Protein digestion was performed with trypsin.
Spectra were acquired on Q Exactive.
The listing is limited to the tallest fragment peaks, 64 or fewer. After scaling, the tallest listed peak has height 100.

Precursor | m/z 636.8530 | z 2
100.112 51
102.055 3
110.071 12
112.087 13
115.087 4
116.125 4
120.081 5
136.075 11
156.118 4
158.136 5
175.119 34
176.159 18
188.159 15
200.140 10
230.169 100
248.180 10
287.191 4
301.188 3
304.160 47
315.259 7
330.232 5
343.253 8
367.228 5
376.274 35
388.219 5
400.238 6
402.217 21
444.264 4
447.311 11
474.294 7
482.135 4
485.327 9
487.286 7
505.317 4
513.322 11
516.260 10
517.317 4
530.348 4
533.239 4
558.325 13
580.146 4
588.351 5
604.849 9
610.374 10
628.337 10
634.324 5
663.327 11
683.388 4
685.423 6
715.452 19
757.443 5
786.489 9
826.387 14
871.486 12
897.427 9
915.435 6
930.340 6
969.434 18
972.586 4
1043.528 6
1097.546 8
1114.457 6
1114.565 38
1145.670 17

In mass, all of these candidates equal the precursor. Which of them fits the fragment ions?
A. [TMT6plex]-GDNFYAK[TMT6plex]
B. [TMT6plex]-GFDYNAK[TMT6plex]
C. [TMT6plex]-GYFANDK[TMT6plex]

[TMT6plex]-GDNFYAK[TMT6plex] (A). Series b and y, matched ions: 11 for A, 5 for B and 3 for C.

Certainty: near certain, 99%
Annotation: 376.274 y1, 447.311 y2, 610.374 y3, 757.443 y4, 871.486 y5, 287.191 b1, 402.217 b2, 516.260 b3, 663.327 b4, 826.387 b5, 897.427 b6, 628.337 precursor-NH3^2, 120.081 immonium F, 136.075 immonium Y, 230.169 cleaved tag